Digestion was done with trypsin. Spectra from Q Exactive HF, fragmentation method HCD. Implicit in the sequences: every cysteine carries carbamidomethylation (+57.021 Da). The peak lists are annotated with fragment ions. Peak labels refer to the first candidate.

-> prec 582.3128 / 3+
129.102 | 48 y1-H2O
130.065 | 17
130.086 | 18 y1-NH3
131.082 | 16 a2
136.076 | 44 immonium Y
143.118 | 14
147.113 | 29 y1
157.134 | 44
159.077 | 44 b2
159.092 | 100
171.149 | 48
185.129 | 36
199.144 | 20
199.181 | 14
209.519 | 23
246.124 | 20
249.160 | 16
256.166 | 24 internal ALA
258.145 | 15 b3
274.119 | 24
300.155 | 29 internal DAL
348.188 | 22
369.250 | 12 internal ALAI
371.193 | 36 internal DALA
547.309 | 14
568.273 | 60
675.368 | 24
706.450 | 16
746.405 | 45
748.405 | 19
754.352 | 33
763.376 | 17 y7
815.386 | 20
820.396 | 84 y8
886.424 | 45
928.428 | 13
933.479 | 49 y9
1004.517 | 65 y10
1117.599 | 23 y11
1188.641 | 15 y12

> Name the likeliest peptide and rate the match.
1) TGVDALAIAIGTSHGAYK, probability 0.99

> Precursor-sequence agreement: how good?
Calc. m/z 582.3125, error +0.6 ppm.

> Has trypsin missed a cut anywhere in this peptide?
No, none.